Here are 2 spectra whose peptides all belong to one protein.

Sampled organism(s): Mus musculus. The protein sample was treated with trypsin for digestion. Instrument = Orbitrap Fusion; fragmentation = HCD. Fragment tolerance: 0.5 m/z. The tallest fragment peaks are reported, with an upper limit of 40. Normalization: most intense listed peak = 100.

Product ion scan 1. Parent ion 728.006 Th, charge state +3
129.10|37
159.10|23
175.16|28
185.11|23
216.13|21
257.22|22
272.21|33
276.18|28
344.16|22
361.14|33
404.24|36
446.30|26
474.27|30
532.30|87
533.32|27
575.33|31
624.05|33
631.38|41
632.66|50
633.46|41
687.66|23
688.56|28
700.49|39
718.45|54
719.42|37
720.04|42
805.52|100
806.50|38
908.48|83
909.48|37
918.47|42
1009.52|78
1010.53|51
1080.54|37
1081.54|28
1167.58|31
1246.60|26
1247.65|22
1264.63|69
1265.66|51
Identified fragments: 175.16 y1, 276.18 y2, 404.24 y3, 532.30 y4, 631.38 y5, 718.45 y6, 805.52 y7, 908.48 y8, 1009.52 y9, 1080.54 y10, 1167.58 y11, 1264.63 y12, 632.66 y12++, 159.10 b2, 361.14 b4, 474.27 b5, 575.33 b6, 918.47 b9, 344.16 b4-NH3, 446.30 a5, 1246.60 y12-H2O or a13, 533.32 y4 13C, 806.50 y7 13C, 909.48 y8 13C, 1010.53 y9 13C, 1081.54 y10 13C, 1265.66 y12 13C
Peptide call: ASSDLTSQQPSATCSSVQQTR
How sure: almost certain
Could also be: none

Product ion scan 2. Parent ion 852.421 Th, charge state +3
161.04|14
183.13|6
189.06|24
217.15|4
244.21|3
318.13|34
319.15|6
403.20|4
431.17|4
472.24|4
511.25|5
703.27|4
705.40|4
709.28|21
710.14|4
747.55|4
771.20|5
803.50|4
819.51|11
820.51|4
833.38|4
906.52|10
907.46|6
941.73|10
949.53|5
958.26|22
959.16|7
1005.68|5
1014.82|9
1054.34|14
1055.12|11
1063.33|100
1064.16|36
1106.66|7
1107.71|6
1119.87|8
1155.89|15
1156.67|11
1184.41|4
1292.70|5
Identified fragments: 244.21 y2, 472.24 y4, 819.51 y7, 906.52 y8, 1106.66 y10, 1292.70 y11, 958.26 y17++, 1014.82 y18++, 1063.33 y19++, 709.28 y19+++, 1119.87 y20++, 1184.41 y21++, 189.06 b2, 318.13 b3, 431.17 b4, 705.40 y6-NH3, 1054.34 y19-H2O++, 161.04 a2, 820.51 y7 13C, 907.46 y8 13C
Peptide call: GMELPIGQDGHQWTVSPLHNNPK
How sure: almost certain
Could also be: none

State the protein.
Protein Shroom4 (Shroom4, Q1W617).

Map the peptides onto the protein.
GMELPIGQDGHQWTVSPLHNNPK (434-456), ASSDLTSQQPSATCSSVQQTR (511-531).

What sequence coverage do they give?
Residue count: 44 covered of 1475 total (3%).